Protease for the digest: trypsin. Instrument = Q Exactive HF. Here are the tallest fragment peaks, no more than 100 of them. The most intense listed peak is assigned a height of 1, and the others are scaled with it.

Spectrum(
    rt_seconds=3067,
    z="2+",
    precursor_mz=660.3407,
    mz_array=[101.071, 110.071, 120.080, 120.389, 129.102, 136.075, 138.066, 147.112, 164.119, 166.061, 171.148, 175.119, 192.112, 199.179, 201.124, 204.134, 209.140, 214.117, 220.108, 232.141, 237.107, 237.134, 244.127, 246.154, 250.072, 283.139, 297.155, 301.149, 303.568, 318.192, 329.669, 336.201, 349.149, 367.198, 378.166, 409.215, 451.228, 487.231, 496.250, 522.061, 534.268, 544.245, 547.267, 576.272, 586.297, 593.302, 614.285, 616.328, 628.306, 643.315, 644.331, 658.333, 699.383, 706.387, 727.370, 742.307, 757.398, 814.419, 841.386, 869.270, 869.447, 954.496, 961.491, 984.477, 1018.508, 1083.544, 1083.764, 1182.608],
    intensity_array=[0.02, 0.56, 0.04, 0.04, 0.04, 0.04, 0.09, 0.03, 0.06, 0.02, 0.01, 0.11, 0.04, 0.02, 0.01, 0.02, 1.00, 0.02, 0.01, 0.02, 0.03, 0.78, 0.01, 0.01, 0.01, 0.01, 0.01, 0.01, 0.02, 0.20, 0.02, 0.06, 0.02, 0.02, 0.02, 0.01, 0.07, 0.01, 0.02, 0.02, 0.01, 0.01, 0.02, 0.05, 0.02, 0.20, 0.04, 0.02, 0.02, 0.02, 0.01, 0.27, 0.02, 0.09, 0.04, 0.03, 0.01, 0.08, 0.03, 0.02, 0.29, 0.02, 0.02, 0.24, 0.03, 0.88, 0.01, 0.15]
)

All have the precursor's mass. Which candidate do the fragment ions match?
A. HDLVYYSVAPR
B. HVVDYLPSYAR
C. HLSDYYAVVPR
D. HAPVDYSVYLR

B, peptide HVVDYLPSYAR. Per candidate, the matched b and y ions number 4 for A, 16 for B, 2 for C and 2 for D.

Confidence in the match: almost certain, 99%
Annotated peaks: 110.071 imm. H; 136.075 imm. Y; 175.119 y1; 209.140 a2; 237.134 b2; 246.154 y2; 297.155 y5++; 318.192 b3-H2O; 336.201 b3; 378.166 internal VDY; 409.215 y3; 451.228 b4; 496.250 y4; 576.272 y5-NH3; 586.297 a5; 593.302 y5; 614.285 b5; 699.383 a6; 706.387 y6; 727.370 b6; 869.447 y7; 984.477 y8; 1083.544 y9; 1182.608 y10